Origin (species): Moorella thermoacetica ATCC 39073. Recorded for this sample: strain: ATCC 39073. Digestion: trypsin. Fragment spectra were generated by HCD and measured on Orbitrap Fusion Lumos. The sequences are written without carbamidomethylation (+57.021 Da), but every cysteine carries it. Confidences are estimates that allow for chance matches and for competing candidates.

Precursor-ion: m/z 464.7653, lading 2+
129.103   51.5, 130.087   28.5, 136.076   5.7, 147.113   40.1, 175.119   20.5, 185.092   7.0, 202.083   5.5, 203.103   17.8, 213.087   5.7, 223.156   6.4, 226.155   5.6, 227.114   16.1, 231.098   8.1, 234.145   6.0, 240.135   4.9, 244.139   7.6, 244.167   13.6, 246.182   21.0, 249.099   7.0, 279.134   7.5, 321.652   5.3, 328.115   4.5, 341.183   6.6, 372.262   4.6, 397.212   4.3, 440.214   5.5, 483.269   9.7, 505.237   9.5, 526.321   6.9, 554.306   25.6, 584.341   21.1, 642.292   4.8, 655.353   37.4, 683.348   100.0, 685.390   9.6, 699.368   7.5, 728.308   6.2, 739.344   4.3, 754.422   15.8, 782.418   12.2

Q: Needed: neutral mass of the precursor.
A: 927.516 Da = 2 × (m/z − 1.00728).

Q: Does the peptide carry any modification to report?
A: No, nothing to report.

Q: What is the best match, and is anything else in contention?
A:
1. SRPAAAEVK [almost certain, 99%]

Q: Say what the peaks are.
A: 129.103 is y1-H2O | 130.087 is y1-NH3 | 147.113 is y1 | 227.114 is b2-NH3 | 240.135 is internal PAA | 244.139 is b2 | 246.182 is y2 | 440.214 is internal PAAAE | 483.269 is b5 | 554.306 is b6 | 655.353 is a7 | 683.348 is b7 | 685.390 is y7 | 754.422 is a8 | 782.418 is b8

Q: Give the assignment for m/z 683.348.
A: The signal at m/z 683.348 corresponds to b7, namely the first 7 residues (SRPAAAE), charge 1+.